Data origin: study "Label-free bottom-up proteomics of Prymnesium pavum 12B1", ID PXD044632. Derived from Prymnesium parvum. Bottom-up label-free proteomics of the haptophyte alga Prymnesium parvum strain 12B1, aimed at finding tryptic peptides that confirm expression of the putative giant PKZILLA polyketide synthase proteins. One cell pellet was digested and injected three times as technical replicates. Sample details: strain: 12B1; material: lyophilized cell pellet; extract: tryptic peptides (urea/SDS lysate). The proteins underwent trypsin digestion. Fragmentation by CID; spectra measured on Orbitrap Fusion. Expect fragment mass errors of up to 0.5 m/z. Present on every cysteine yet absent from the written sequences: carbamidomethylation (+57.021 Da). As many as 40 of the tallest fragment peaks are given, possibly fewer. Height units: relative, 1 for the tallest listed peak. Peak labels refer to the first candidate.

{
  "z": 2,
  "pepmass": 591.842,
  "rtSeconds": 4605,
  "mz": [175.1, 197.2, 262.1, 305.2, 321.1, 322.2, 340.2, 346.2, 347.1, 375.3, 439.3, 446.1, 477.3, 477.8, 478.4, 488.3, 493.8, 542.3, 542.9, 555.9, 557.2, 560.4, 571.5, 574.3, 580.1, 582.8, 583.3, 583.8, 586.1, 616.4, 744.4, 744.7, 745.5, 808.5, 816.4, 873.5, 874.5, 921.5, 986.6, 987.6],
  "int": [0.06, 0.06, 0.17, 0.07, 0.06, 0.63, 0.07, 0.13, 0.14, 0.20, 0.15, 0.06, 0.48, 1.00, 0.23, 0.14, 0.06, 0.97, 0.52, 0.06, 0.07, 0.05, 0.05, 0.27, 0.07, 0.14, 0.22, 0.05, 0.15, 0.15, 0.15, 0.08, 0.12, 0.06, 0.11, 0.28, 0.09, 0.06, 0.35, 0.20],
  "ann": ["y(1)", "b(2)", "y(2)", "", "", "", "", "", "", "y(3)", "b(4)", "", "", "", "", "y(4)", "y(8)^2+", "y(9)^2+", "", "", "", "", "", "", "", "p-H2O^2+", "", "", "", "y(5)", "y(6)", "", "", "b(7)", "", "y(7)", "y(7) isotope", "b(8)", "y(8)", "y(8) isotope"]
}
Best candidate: VPLEQQLLSR
Reliability: secure
Lower-ranked matches: nothing close
Modifications: none; Intensity explained: 41%; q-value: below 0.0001; Order not fixed by the main ion series: none